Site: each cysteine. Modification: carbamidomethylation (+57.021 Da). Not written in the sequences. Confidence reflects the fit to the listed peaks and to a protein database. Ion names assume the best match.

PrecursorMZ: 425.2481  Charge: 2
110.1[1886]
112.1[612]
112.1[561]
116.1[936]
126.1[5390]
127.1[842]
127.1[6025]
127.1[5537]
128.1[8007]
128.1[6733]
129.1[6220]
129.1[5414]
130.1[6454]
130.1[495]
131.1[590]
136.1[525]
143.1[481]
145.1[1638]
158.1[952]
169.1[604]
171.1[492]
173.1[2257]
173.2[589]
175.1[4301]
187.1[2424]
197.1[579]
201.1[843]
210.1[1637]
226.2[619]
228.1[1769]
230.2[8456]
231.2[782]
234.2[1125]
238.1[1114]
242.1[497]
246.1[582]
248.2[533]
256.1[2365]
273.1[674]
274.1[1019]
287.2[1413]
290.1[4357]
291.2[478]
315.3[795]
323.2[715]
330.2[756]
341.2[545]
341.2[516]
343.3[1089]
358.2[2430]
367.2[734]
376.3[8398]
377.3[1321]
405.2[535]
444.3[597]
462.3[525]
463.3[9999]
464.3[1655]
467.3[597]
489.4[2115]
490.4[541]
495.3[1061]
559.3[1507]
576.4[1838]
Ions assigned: {"y1-NH3": 158.1, "y1": 175.1, "b2-NH3": 246.1, "y2": 274.1, "b3-H2O": 358.2, "b3": 376.3, "b3 M+1": 377.3, "b4": 463.3, "b4 M+1": 464.3, "b5-NH3": 559.3, "b5": 576.4}
Hits:
1. N[Deamidated]FISLVR - 30%
2. another sequence or form - 70%
Precursor neutral mass: 848.482 Da

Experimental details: Derived from Mus musculus. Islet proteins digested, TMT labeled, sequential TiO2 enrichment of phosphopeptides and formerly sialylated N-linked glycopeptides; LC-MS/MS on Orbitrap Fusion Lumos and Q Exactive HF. The sample: strain: C57BL/6J; material: pancreatic islets. The fragment scans are low resolution (about ±0.5 m/z).